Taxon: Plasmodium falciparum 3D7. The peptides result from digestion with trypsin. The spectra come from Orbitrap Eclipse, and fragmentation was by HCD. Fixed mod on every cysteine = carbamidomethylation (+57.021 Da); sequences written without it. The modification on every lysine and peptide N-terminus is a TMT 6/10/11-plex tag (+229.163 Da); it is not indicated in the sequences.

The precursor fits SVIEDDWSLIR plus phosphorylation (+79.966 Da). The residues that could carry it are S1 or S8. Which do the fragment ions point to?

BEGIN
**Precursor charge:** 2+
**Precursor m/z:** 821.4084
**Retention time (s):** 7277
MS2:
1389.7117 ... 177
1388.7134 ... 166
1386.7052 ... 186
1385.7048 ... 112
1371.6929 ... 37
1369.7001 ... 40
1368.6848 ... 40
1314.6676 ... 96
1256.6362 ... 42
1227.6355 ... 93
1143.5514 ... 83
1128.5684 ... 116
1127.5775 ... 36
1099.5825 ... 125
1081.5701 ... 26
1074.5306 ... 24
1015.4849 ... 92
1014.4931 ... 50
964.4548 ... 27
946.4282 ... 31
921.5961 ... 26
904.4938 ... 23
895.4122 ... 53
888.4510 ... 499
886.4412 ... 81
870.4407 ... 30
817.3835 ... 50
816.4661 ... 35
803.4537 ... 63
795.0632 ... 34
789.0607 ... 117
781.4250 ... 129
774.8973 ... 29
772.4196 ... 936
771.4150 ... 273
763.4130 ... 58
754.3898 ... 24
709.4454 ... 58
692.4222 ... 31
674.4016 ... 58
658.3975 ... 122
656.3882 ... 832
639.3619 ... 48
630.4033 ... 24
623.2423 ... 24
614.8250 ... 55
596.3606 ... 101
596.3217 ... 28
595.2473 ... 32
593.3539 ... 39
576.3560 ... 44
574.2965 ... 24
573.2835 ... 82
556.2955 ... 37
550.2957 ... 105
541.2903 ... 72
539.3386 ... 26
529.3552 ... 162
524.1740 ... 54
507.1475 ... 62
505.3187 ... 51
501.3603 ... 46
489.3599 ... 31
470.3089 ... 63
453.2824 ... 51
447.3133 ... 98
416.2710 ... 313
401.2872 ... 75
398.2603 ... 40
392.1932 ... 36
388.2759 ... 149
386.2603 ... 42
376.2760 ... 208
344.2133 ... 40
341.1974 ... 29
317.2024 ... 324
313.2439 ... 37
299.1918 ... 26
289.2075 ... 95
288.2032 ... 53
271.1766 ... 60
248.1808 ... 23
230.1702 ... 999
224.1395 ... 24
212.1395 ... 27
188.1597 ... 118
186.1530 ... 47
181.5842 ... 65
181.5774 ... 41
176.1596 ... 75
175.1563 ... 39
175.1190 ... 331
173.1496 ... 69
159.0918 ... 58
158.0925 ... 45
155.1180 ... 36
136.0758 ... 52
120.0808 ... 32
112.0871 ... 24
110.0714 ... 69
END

S8 fits b1 at 317.2024, b2 at 416.2710 and b6 at 888.4510; the alternative, S1, fails to. The modification sits at S8, so the peptide is SVIEDDWS[Phospho]LIR.

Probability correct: 99%
Fragment annotation: 175.1190 y1, 288.2032 y2, 401.2872 y3, 317.2024 b1, 416.2710 b2, 529.3552 b3, 658.3975 b4, 888.4510 b6, 1074.5306 b7, 158.0925 y1-NH3, 271.1766 y2-NH3, 470.3089 y4-H3PO4, 656.3882 y5-H3PO4, 771.4150 y6-H3PO4, 886.4412 y7-H3PO4, 1015.4849 y8-H3PO4, 1128.5684 y9-H3PO4, 1227.6355 y10-H3PO4, 398.2603 b2-H2O, 870.4407 b6-H2O, 1143.5514 b8-H3PO4, 1256.6362 b9-H3PO4, 289.2075 a1, 388.2759 a2, 501.3603 a3, 630.4033 a4, 772.4196 p-H3PO4++, 112.0871 imm R-NH3, 159.0918 imm W, 230.1702 cleaved tag